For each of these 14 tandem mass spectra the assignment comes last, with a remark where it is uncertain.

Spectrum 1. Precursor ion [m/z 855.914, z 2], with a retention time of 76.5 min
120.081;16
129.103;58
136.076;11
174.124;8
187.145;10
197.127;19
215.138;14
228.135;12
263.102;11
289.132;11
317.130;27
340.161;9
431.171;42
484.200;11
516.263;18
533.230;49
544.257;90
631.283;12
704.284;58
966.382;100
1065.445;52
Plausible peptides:
- [Carbamidomethyl]-VC[Carbamidomethyl]NIC[Carbamidomethyl]FDVLTLGGVS | 40%
Peaks accounted for:
m/z 966.382: b7
m/z 544.257: b4
m/z 704.284: b5
m/z 129.103: a1
m/z 1065.445: b8
m/z 431.171: b3
m/z 317.130: b2
m/z 197.127: LT-H2O internal
m/z 516.263: a4
m/z 120.081: imm(F)
m/z 215.138: LT internal
m/z 228.135: NI internal
m/z 263.102: FD internal
m/z 289.132: a2
m/z 187.145: LT-CO internal

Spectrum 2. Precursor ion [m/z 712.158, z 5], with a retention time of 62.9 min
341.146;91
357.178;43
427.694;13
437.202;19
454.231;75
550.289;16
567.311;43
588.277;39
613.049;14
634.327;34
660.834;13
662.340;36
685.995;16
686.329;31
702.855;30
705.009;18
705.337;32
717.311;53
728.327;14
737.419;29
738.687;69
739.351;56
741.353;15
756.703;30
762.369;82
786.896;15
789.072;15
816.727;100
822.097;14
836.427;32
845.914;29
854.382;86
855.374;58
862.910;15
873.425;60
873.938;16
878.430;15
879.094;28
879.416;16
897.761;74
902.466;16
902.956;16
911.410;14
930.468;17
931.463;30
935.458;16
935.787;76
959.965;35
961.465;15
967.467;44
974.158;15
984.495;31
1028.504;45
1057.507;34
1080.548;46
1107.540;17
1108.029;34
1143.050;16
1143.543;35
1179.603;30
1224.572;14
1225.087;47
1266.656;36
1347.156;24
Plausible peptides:
- VSPNELILGWYATGHDITEH[Carbamidomethyl]SVLIHEYYSR | 50%
- VSPNELILGWYATGHDITE[Carbamidomethyl]HSVLIHEYYSR | 20%
The peaks do not settle the modification site.
Peaks accounted for (best match):
m/z 816.727: y20+++
m/z 341.146: PNE internal
m/z 854.382: y6
m/z 762.369: y19+++
m/z 454.231: PNEL internal
m/z 897.761: y22+++
m/z 738.687: y18+++
m/z 717.311: y5
m/z 1080.548: y8
m/z 1028.504: y16++
m/z 967.467: y7
m/z 567.311: PNELI internal
m/z 357.178: NEL internal
m/z 588.277: y4
m/z 1266.656: y10
m/z 959.965: y15++
m/z 1143.543: y19++ 13C
m/z 705.337: y17+++ 13C
m/z 984.495: b18++
m/z 686.329: y16+++ 13C
m/z 1179.603: y9
m/z 845.914: y13++
m/z 705.009: y17+++
m/z 1107.540: y18++
m/z 685.995: y16+++
m/z 1143.050: y19++
m/z 935.458: y23+++
m/z 902.466: y14++
m/z 1224.572: y20++
m/z 427.694: y6++

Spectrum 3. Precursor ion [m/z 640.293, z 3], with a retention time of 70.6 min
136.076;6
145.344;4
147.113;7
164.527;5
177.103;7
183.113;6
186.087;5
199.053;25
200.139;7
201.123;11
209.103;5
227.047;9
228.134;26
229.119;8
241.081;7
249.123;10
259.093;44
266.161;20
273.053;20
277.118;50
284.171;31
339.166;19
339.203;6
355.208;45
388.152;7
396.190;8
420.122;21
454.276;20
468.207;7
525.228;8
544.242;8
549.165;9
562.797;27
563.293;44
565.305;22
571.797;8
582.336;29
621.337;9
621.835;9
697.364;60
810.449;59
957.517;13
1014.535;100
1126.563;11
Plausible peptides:
- C[Pyro-carbamidomethyl]EFEEVQGFLDQVAHK | 75%
Peaks accounted for:
m/z 1014.535: y9
m/z 697.364: y6
m/z 810.449: y7
m/z 277.118: EF internal
m/z 355.208: y3
m/z 259.093: EE internal
m/z 563.293: y10-NH3++
m/z 284.171: y2
m/z 582.336: y5
m/z 562.797: y10-H2O++
m/z 228.134: VQ internal
m/z 565.305: y5-NH3
m/z 420.122: b3
m/z 273.053: b2
m/z 454.276: y4
m/z 266.161: y2-H2O
m/z 957.517: y8
m/z 201.123: EV-CO internal
m/z 249.123: EF-CO internal
m/z 621.835: y11++ 13C
m/z 549.165: b4
m/z 621.337: y11++
m/z 229.119: EV internal
m/z 571.797: y10++
m/z 241.081: EE-H2O internal
m/z 147.113: y1
m/z 200.139: VQ-CO internal
m/z 186.087: QG internal
m/z 209.103: AH internal

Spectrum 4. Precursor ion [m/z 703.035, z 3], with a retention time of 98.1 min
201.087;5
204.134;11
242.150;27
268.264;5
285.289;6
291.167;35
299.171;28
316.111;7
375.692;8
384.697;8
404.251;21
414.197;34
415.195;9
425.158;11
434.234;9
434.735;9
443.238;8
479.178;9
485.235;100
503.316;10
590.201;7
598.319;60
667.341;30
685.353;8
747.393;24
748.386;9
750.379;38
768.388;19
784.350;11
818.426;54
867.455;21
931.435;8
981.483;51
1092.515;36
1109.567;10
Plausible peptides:
- [Carbamidomethyl]-IQDALSTVLQYAEDVLSGK | 70%
Peaks accounted for:
m/z 485.235: b4
m/z 598.319: b5
m/z 818.426: y8
m/z 981.483: y9
m/z 1092.515: y10-NH3
m/z 291.167: y3
m/z 414.197: b3
m/z 667.341: b6-H2O
m/z 299.171: b2
m/z 242.150: LQ internal
m/z 747.393: y7
m/z 404.251: y4
m/z 867.455: b8-H2O
m/z 768.388: b7-H2O
m/z 204.134: y2
m/z 503.316: y5
m/z 479.178: YAED internal
m/z 685.353: b6
m/z 316.111: AED internal
m/z 201.087: AE internal

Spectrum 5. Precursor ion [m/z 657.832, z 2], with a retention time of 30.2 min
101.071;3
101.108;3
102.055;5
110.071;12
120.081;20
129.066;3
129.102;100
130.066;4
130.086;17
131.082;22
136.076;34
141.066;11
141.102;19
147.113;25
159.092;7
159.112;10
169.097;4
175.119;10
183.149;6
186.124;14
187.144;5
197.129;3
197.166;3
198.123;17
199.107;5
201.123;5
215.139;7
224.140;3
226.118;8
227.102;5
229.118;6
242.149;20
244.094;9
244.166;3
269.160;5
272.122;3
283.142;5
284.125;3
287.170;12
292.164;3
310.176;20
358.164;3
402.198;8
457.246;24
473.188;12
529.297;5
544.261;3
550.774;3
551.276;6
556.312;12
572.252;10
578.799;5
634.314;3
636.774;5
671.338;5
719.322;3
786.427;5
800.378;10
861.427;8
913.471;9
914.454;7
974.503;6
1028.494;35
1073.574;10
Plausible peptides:
- [Carbamidomethyl]-TKDIEDVFYK | 90%
Formula: C60H91N13O20
Monoisotopic mass: 1313.6503 Da
Protein's organism: Homo sapiens
Order not shown by the fragments: none
Peaks accounted for:
m/z 129.102: y1-H2O
m/z 1028.494: y8
m/z 136.076: imm(Y)
m/z 147.113: y1
m/z 457.246: y3
m/z 131.082: a1
m/z 310.176: y2
m/z 120.081: imm(F)
m/z 130.086: y1-NH3
m/z 556.312: y4
m/z 287.170: b2
m/z 473.188: DIED internal
m/z 800.378: y6
m/z 913.471: y7
m/z 402.198: b3
m/z 102.055: imm(E)
m/z 671.338: y5
m/z 269.160: b2-H2O
m/z 578.799: y9++
m/z 292.164: y2-H2O
m/z 101.108: imm(K)

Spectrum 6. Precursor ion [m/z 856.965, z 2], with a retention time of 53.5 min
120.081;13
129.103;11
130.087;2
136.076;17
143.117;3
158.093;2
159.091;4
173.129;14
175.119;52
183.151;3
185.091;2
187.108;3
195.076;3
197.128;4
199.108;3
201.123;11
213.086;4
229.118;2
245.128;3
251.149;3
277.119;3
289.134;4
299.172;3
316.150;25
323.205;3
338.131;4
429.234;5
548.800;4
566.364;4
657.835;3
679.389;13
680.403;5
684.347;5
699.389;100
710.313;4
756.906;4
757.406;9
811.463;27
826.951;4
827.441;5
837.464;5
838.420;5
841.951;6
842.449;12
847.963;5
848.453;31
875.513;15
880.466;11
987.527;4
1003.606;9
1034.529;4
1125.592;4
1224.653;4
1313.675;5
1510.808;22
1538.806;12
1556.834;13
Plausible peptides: no reliable match

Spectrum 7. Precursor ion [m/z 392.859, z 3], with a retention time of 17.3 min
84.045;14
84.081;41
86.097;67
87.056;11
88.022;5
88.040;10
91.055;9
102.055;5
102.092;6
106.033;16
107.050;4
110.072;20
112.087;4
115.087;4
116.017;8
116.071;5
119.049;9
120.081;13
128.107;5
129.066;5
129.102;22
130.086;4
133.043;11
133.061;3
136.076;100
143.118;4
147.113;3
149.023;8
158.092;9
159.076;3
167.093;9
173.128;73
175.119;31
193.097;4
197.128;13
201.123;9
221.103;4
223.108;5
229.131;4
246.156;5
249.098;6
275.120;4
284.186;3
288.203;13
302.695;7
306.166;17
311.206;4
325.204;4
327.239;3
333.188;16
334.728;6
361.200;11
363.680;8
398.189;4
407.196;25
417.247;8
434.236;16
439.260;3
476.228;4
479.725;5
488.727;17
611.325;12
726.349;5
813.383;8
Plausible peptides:
- SLYSDH[Carbamidomethyl]ELR | 75%
Peaks accounted for:
m/z 136.076: imm(Y)
m/z 173.128: a2
m/z 86.097: imm(L/I)
m/z 175.119: y1
m/z 407.196: y6++
m/z 110.072: imm(H)
m/z 306.166: y4++
m/z 488.727: y7++
m/z 84.045: imm(E-H2O)
m/z 288.203: y2
m/z 611.325: y4
m/z 88.040: imm(D)
m/z 158.092: y1-NH3
m/z 201.123: b2
m/z 363.680: y5++
m/z 417.247: y3
m/z 813.383: y6
m/z 102.055: imm(E)
m/z 726.349: y5
m/z 479.725: y7-H2O++
m/z 398.189: y6-H2O++
m/z 112.087: imm(R-NH3)

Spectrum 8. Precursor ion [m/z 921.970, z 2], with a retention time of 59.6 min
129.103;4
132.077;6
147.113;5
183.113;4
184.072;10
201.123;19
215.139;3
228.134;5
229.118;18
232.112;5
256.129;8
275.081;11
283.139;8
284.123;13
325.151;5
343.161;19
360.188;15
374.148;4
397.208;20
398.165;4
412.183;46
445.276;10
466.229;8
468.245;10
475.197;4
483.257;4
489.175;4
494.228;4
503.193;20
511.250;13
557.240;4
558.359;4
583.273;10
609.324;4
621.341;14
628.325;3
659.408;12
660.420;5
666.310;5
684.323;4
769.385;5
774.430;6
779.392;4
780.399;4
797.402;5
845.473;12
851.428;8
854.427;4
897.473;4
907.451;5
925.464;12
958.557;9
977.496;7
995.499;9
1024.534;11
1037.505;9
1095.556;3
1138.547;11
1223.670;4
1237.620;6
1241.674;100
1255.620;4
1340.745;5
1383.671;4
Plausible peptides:
- DLNC[Carbamidomethyl]VPE[Carbamidomethyl]IADTLGAVAK | 75%
Peaks accounted for:
m/z 1241.674: y12
m/z 397.208: PE[Carbamidomethyl]I internal
m/z 503.193: b4
m/z 201.123: a2
m/z 343.161: b3
m/z 229.118: b2
m/z 621.341: y12++
m/z 284.123: PE[Carbamidomethyl] internal
m/z 845.473: y9
m/z 659.408: y7
m/z 275.081: NC[Carbamidomethyl] internal
m/z 468.245: PE[Carbamidomethyl]IA internal
m/z 583.273: PE[Carbamidomethyl]IAD internal
m/z 445.276: y5
m/z 958.557: y10
m/z 256.129: PE[Carbamidomethyl]-CO internal
m/z 774.430: y8
m/z 228.134: LN internal
m/z 325.151: b3-H2O
m/z 1340.745: y13
m/z 147.113: y1
m/z 129.103: y1-H2O
m/z 684.323: PE[Carbamidomethyl]IADT internal
m/z 1223.670: y12-H2O
m/z 374.148: NC[Carbamidomethyl]V internal
m/z 558.359: y6
m/z 475.197: a4
m/z 215.139: TL internal

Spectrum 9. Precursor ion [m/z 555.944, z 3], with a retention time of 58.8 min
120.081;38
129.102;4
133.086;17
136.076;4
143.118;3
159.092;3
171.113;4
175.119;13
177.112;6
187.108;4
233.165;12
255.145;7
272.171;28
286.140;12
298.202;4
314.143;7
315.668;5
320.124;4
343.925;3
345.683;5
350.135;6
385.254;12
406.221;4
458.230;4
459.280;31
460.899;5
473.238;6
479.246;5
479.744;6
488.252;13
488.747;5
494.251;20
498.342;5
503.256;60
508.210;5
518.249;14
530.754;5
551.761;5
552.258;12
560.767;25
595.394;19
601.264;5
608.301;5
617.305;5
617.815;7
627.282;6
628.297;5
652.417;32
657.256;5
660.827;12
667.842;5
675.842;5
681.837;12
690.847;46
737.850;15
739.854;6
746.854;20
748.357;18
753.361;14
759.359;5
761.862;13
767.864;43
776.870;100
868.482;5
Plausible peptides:
- IGDFIDVSEGPLIPR, carrying a calcium ion in place of two protons (+37.947 Da) at an undetermined site | 90%
Protein's organism: Homo sapiens
Peaks accounted for:
m/z 776.870: y14++
m/z 690.847: y12++
m/z 767.864: y14-H2O++
m/z 120.081: imm(F)
m/z 652.417: y6
m/z 272.171: y2
m/z 560.767: y10++
m/z 595.394: y5
m/z 748.357: y13++
m/z 518.249: y14+++
m/z 175.119: y1
m/z 681.837: y12-H2O++
m/z 385.254: y3
m/z 552.258: y10-NH3++
m/z 286.140: b3
m/z 255.145: y2-NH3
m/z 739.854: y13-NH3++
m/z 460.899: y12+++
m/z 498.342: y4
m/z 608.301: y11-H2O++
m/z 617.305: y11++
m/z 551.761: y10-H2O++
m/z 868.482: y8
m/z 298.202: y5++
m/z 320.124: GDF internal
m/z 171.113: b2
m/z 187.108: VS internal
m/z 143.118: a2

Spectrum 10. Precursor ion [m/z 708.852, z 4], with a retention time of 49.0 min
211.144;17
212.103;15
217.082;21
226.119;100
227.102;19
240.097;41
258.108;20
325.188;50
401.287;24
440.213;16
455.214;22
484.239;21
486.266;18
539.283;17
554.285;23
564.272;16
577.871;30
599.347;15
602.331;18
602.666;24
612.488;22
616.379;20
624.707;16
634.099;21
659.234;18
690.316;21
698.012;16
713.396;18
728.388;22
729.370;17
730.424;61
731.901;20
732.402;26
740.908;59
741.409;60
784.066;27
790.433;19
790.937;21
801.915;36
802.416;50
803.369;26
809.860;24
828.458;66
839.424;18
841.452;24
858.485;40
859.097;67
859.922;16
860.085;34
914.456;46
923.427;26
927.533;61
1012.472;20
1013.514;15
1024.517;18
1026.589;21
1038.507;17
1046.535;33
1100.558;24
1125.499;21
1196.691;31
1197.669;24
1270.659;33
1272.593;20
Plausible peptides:
- EQPEKEPELQQYVPQLQNNTILR, carrying a calcium ion in place of two protons (+37.947 Da) at an undetermined site | 40%
Peaks accounted for:
m/z 859.097: y21+++
m/z 730.424: y6
m/z 325.188: VPQ internal
m/z 240.097: b2-H2O
m/z 858.485: y7
m/z 1046.535: y17++
m/z 1196.691: y10
m/z 401.287: y3
m/z 841.452: y7-NH3
m/z 809.860: b13-H2O++
m/z 484.239: PEKE internal
m/z 616.379: y5
m/z 258.108: b2
m/z 713.396: y6-NH3
m/z 599.347: y5-NH3

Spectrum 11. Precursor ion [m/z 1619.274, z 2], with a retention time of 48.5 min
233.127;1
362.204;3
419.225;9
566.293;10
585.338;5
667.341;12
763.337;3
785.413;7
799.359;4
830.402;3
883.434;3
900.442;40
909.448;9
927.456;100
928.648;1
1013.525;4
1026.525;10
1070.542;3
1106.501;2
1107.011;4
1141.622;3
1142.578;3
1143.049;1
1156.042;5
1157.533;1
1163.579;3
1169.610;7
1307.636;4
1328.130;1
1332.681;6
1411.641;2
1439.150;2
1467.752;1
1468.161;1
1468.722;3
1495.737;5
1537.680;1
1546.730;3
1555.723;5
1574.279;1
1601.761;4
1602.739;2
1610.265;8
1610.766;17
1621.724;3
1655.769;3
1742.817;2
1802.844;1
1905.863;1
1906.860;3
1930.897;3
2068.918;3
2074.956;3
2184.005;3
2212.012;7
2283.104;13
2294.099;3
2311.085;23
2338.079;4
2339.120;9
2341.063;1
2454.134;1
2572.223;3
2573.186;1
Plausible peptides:
- ISRVEAEDVGVYYC[Carbamidomethyl]ANLQ[Deamidated]ELPYTFGGGTK | 50%
- ISRVEAEDVGVYYC[Carbamidomethyl]AN[Deamidated]LQELPYTFGGGTK | 40%
Peaks accounted for (best match):
m/z 927.456: y9
m/z 900.442: b8
m/z 2311.085: b20
m/z 1610.766: p-NH3++
m/z 2283.104: a20
m/z 667.341: y7
m/z 566.293: y6
m/z 909.448: y9-H2O
m/z 419.225: y5
m/z 1610.265: p-H2O++
m/z 785.413: b7
m/z 585.338: b5
m/z 1156.042: b20++
m/z 830.402: y8
m/z 362.204: y4
m/z 1328.130: b23-NH3++

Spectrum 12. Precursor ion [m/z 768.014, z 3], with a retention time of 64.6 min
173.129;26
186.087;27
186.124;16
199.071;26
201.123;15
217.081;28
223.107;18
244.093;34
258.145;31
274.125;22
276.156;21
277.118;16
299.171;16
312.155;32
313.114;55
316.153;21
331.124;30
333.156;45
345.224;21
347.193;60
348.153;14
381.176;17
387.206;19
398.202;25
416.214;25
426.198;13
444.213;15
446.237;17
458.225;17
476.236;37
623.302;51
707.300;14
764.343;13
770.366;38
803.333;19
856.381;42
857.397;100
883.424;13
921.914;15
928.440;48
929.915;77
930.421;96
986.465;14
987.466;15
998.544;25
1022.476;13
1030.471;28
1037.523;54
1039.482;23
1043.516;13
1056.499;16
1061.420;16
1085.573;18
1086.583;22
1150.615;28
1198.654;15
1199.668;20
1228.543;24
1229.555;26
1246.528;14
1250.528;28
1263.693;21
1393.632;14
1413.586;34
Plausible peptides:
- GGESIFGQLYGDQASFFEAEK, carrying a sodium ion in place of a proton (+21.982 Da) at an undetermined site | 90%
Protein's organism: Homo sapiens
Peaks accounted for:
m/z 857.397: y7
m/z 930.421: y16++ 13C
m/z 929.915: y16++
m/z 347.193: y3
m/z 313.114: b4-H2O
m/z 623.302: y5
m/z 928.440: y8
m/z 333.156: FGQ internal
m/z 856.381: y15++
m/z 770.366: y6
m/z 476.236: y4
m/z 1413.586: y12
m/z 244.093: b3
m/z 312.155: y5++
m/z 258.145: y2-H2O
m/z 331.124: b4
m/z 217.081: ES internal
m/z 1250.528: y11
m/z 186.087: GQ internal
m/z 199.071: ES-H2O internal
m/z 173.129: SI-CO internal
m/z 416.214: a5
m/z 1039.482: y9-NH3
m/z 276.156: y2
m/z 446.237: IFGQ internal
m/z 458.225: y4-H2O
m/z 277.118: FE internal
m/z 1056.499: y9
m/z 299.171: GQL internal
m/z 201.123: SI internal
m/z 444.213: b5
m/z 707.300: y12++
m/z 1246.528: b12
m/z 986.465: y17++
m/z 348.153: FEA internal
m/z 426.198: b5-H2O

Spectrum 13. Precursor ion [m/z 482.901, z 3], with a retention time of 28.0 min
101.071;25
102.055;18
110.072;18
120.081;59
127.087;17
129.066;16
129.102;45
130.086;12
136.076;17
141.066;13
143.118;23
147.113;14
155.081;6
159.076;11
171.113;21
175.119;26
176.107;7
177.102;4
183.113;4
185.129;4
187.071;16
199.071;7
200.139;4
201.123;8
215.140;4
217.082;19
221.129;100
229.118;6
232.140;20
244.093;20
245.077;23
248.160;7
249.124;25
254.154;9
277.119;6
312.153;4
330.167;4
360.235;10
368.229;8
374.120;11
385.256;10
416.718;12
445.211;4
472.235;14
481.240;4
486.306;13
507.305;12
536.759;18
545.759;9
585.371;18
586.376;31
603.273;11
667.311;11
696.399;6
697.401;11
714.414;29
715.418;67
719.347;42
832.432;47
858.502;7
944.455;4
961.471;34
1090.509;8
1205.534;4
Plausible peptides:
- IGADEEIDD[Dehydrated]FKGR | 45%
- IGADEEID[Dehydrated]DFKGR | 45%
The peaks do not settle the modification site.
Protein's organism: Homo sapiens
Peaks accounted for (best match):
m/z 120.081: imm(F)
m/z 832.432: y7
m/z 719.347: y6
m/z 961.471: y8
m/z 175.119: y1
m/z 143.118: a2
m/z 171.113: b2
m/z 232.140: y2
m/z 244.093: GAD internal
m/z 102.055: imm(E)
m/z 536.759: y9-H2O++
m/z 472.235: y8-H2O++
m/z 507.305: y4
m/z 416.718: y7++
m/z 374.120: DEE internal
m/z 667.311: y12++
m/z 603.273: y10++
m/z 360.235: y3
m/z 545.759: y9++
m/z 254.154: y4++
m/z 1090.509: y9
m/z 944.455: y8-NH3
m/z 481.240: y8++
m/z 1205.534: y10

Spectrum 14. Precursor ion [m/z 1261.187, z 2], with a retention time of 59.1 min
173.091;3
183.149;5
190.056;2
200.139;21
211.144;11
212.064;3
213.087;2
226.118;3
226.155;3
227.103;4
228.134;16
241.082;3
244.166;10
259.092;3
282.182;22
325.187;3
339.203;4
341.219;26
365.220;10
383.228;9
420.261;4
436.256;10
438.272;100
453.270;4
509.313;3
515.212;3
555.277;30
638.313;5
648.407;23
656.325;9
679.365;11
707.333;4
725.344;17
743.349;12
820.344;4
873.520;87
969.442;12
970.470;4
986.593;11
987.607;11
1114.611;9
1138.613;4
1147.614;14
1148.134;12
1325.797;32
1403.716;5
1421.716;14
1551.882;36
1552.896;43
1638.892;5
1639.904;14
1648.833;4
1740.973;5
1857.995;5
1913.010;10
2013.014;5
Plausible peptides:
- [Carbamidomethyl]-GIPLATGDTSPEPELLPGAPLPPPK | 70%
Peaks accounted for:
m/z 438.272: b4
m/z 873.520: y9
m/z 1552.896: y15 13C
m/z 1551.882: y15
m/z 1325.797: y13
m/z 555.277: PLATGD internal
m/z 341.219: y3
m/z 648.407: y6
m/z 282.182: PLA internal
m/z 200.139: a2
m/z 228.134: b2
m/z 1147.614: y23++
m/z 679.365: PEPELL internal
m/z 211.144: IP internal
m/z 986.593: y10
m/z 244.166: y2
m/z 436.256: PGAPL internal
m/z 383.228: PLAT internal
m/z 183.149: IP-CO internal
m/z 1638.892: y16
m/z 1648.833: b16
m/z 227.103: PE internal
m/z 1138.613: y23-H2O++
m/z 970.470: b10
m/z 453.270: PELL internal
m/z 420.261: b4-H2O
m/z 339.203: LPGA internal
m/z 226.155: y2-H2O
m/z 509.313: b5
m/z 226.118: PGA internal
m/z 325.187: b3
m/z 173.091: AT internal

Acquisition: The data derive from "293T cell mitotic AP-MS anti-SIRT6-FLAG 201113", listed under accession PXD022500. The sample derives from Homo sapiens. The study asks how SIRT6 and the anaphase-promoting complex (APC/C) regulate each other during mitosis. HEK293T cells stably expressing FLAG-tagged SIRT6 or an empty vector were arrested in mitosis with paclitaxel, and anti-FLAG immunoprecipitates were analysed by affinity purification mass spectrometry to find SIRT6 interaction partners. Conditions of this sample: strain: HEK293T; material: cells; treatment: paclitaxel (mitotic arrest); time: mitosis; medium: DMEM with 10% fetal bovine serum; extract: anti-FLAG immunoprecipitation, in-gel digest. The digest was prepared with trypsin. Instrument and fragmentation method: Q Exactive HF, HCD.